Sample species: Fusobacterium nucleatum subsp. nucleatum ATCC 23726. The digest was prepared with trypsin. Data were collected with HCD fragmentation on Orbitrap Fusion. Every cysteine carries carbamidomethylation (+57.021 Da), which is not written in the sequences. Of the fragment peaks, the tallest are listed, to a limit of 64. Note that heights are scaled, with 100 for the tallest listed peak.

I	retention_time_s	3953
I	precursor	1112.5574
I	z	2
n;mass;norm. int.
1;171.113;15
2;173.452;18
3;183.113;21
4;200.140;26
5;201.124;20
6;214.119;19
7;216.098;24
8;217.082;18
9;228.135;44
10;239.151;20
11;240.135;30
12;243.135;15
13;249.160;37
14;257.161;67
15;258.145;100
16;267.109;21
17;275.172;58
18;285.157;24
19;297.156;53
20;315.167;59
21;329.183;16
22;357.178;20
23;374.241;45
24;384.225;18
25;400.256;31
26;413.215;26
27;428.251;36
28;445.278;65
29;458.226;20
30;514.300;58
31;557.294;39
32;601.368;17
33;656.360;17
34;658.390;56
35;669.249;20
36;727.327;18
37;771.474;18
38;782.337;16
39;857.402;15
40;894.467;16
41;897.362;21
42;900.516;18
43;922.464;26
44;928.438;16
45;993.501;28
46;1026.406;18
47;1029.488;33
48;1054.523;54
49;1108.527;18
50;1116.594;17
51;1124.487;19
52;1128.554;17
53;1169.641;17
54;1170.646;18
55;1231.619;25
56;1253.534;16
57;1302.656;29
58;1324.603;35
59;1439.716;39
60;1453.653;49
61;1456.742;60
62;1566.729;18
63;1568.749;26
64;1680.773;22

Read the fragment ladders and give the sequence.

For the precursor at m/z 1112.5574 in charge state 2+, the neutral mass is 2223.100 Da.

y ladder (C-terminus first), start = water + proton (19.018):
y2 275.172: +256.154 = possibly K + Q
y3 374.241: +99.069 = V
y4 445.278: +71.037 = A
y(n) 601.368: +156.090 = possibly R, or G + V
y(n) 658.390: +57.022 = G
y(n) 771.474: +113.084 = L/I
y(n) 900.516: +129.042 = E
y(n) 1116.594: +216.078 = possibly D + T, or E + S
y(n) 1231.619: +115.025 = D
y(n) 1302.656: +71.037 = A
y(n) 1439.716: +137.060 = H
y(n) 1568.749: +129.033 = E
The whole peptide (MH+) lies 655.36 above the last y ion, matching a stretch of undetermined residues

b series read N-terminus first; origin at a proton (1.007):
b2 201.124: +200.117 = possibly L/I + S, or T + V
b3 315.167: +114.043 = N
b4 428.251: +113.084 = L/I
b5 557.294: +129.043 = E
b6 656.360: +99.066 = V
b8 922.464: +266.104 = possibly E + H
b9 993.501: +71.037 = A
b10 1108.527: +115.026 = D
b12 1324.603: +216.076 = possibly D + T, or E + S
b13 1453.653: +129.050 = E
b14 1566.729: +113.076 = L/I
b(n) 1680.773: +114.044 = a mass that would fit N, or G + G

b 1680.773 plus y 601.368 differs from the neutral mass plus two protons by 57.03 = G
b 1680.773 plus y 445.278 differs from the neutral mass plus two protons by 99.06 = V

The steps fix (200.117 Da)NLEVEHAD(216.076 Da)ELGGVAV(256.154 Da), where a mass stands for residues that they leave open. Any L could be I.

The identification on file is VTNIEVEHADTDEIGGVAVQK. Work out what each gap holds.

200.117: VT, 200.116 by calculation
216.076: TD, 216.075 by calculation
256.154: QK, 256.154 by calculation
Whole peptide: calculated 2223.102 Da, measured 2223.100.

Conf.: almost certain
Interpreted peaks: {"275.172": "y2", "374.241": "y3", "445.278": "y4", "601.368": "y6", "658.390": "y7", "771.474": "y8", "900.516": "y9", "1116.594": "y11", "1231.619": "y12", "1302.656": "y13", "1439.716": "y14", "1568.749": "y15", "201.124": "b2", "315.167": "b3", "428.251": "b4", "557.294": "b5", "656.360": "b6", "922.464": "b8", "993.501": "b9", "1108.527": "b10", "1324.603": "b12", "1453.653": "b13", "727.327": "b13^2", "1566.729": "b14", "1680.773": "b16", "257.161": "y2-H2O", "258.145": "y2-NH3", "1054.523": "y20-NH3^2", "183.113": "b2-H2O", "297.156": "b3-H2O", "400.256": "a4", "894.467": "a8", "171.113": "int. IG", "200.140": "int. NI-CO", "214.119": "int. GGV", "216.098": "int. TN", "217.082": "int. DT", "228.135": "int. NI", "243.135": "int. IE", "267.109": "int. EH", "285.157": "int. GGVA", "329.183": "int. TNI", "357.178": "int. NIE", "458.226": "int. TNIE"}